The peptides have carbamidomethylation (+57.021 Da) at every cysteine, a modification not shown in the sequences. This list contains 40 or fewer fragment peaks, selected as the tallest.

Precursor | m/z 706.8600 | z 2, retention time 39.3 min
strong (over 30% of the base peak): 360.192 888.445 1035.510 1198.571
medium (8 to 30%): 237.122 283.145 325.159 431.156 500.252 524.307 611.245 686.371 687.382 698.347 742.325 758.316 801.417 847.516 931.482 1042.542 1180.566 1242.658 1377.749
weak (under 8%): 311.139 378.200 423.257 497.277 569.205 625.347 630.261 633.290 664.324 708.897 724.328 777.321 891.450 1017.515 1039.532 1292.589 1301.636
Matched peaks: y8+ 1035.510, y7+ 888.445, y9+ 1198.571, b3-H2O+ 360.192, y4+ 524.307, y6+ 801.417, y5+ 687.382, y9-H2O+ 1180.566, int(YF-CO) 283.145, p-NH3++ 698.347, int(YF) 311.139, y8-H2O+ 1017.515, b3+ 378.200, y3+ 423.257
Candidates:
* LTYFSNYTYLK, 0.99
Elemental formula: C69H97N13O19
Precursor mass error: +2.2 ppm
Protein match: Iron complex outermembrane recepter protein (SAMN05444388_103414, A0A1M5LCE9)
Organism: Flavobacterium johnsoniae
Neutral mass: 1411.705 Da
Stretches of unproven order: L1-T2, Y9-K11

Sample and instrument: Origin (species): Flavobacterium johnsoniae. The digestion used trypsin. Tandem mass spectra were obtained on timsTOF Pro.